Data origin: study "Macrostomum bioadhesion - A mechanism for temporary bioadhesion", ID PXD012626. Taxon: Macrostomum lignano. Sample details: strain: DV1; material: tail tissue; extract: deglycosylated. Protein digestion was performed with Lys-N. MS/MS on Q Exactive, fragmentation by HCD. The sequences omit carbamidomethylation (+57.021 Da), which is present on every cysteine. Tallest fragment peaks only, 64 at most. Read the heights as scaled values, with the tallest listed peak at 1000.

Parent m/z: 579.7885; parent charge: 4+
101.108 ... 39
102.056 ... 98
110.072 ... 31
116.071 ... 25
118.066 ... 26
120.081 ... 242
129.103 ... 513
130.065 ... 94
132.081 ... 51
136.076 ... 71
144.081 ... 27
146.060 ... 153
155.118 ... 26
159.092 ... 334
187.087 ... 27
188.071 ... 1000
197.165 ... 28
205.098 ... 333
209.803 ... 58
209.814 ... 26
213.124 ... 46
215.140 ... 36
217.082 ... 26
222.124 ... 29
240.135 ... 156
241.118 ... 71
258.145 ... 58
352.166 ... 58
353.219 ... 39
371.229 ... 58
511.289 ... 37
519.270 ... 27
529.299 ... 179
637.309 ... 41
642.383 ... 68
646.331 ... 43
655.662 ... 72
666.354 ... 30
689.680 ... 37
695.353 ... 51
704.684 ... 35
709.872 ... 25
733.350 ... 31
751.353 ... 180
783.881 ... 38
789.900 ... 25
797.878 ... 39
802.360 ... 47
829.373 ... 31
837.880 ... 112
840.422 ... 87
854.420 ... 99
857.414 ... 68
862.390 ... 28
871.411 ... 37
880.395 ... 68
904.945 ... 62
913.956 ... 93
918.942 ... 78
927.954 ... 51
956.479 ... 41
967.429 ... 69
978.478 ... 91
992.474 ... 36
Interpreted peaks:
y1 205.098
y2 352.166
y4 637.309
y5 751.353
y6 880.395
y7 967.429
y12^2+ 802.360
y13^2+ 837.880
b2 258.145
b3 371.229
b5 529.299
b6 642.383
b15^2+ 840.422
b17^3+ 655.662
b18^3+ 704.684
y1-H2O 187.087
y5-H2O 733.350
y6-H2O 862.390
y13-NH3^2+ 829.373
b2-H2O 240.135
b2-NH3 241.118
b3-H2O 353.219
b5-H2O 511.289
b12-H2O^2+ 666.354
b13-H2O^2+ 709.872
a1 101.108
int. DT 217.082
imm(E) 102.056
imm(F) 120.081
imm(Y) 136.076
imm(W) 159.092
Peptide call: KELSALAYRDTTSENREFW [confident]
Mods: none | Monoisotopic mass: 2315.1182 Da | Precursor error: +2.9 ppm | Cleavages seen: 11 of 18 | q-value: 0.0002 | Precursor neutral mass: 2315.125 Da | Order not shown by the fragments: K1-E2, S4-A5, Y8-T12, R16-E17